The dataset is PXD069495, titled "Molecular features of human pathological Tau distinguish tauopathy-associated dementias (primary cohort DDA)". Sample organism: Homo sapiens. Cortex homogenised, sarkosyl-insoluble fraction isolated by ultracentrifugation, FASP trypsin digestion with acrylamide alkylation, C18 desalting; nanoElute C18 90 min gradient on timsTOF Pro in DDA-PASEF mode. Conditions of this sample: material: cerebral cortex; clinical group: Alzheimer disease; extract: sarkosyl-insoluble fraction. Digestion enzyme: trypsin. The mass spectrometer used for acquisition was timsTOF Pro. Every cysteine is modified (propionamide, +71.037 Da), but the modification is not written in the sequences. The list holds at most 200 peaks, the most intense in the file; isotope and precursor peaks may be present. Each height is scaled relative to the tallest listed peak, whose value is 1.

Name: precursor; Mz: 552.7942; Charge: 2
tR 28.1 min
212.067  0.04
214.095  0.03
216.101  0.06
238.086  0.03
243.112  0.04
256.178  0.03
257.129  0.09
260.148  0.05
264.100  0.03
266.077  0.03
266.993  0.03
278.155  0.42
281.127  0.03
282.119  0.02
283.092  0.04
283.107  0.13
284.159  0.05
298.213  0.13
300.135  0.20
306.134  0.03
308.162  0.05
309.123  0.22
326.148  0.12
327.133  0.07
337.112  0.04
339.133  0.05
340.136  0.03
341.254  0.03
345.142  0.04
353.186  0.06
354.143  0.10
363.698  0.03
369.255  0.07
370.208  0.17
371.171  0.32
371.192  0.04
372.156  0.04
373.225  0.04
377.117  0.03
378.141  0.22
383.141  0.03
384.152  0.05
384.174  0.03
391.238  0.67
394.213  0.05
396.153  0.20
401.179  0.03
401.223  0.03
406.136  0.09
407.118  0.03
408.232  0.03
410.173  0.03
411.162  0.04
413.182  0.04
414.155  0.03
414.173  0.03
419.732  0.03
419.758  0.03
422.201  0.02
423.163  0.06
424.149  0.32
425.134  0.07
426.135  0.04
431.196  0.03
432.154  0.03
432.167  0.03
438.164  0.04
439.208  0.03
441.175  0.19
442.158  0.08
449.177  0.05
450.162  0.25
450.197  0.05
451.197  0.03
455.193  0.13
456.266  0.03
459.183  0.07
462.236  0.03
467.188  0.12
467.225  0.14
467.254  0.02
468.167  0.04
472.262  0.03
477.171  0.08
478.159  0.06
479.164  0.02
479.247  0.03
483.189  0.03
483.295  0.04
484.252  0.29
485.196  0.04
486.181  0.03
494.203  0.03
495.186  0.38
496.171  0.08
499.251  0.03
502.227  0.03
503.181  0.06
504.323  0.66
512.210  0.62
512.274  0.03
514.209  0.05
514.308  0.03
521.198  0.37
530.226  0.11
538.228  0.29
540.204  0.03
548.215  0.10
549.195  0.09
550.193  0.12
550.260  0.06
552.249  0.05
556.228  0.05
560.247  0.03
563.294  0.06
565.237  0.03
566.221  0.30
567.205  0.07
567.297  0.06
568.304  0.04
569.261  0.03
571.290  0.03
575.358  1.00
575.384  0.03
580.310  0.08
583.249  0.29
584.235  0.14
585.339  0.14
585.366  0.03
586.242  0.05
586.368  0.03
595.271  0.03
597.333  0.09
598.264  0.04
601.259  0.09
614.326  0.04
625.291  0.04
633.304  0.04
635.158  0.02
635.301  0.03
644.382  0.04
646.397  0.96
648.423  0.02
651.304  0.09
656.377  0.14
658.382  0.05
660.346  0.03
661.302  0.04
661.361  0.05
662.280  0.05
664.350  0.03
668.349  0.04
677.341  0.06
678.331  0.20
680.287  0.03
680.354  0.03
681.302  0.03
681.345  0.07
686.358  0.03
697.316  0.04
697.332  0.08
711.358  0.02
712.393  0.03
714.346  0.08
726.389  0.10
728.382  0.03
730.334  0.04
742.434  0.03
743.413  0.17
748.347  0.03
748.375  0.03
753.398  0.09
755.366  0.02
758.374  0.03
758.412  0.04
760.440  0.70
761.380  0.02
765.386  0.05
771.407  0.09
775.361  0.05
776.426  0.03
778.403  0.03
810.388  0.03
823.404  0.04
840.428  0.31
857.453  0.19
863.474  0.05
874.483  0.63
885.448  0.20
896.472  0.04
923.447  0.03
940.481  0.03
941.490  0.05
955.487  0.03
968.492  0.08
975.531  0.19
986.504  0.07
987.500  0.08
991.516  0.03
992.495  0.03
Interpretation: ETNNAAIIMK
Assignment confidence: almost certain
Chemical formula: C46H81N13O16S
Intensity explained: 42%
Backbone bonds with an ion: 8 of 9
Source protein: Glia maturation factor beta (GMFB, P60983)
Position in protein: 26-35
Organism: Homo sapiens
Peaks accounted for:
278.155 → y2
391.238 → y3
504.323 → y4
575.358 → y5
646.397 → y6
760.440 → y7
874.483 → y8
975.531 → y9
345.142 → b3
459.183 → b4
530.226 → b5
601.259 → b6
714.346 → b7
373.225 → y3-H2O
743.413 → y7-NH3
857.453 → y8-NH3
327.133 → b3-H2O
441.175 → b4-H2O
442.158 → b4-NH3
512.210 → b5-H2O
583.249 → b6-H2O
584.235 → b6-NH3
697.316 → b7-NH3
502.227 → a5
298.213 → int AII
370.208 → int NAAI
371.171 → int NNAA
401.179 → int TNNA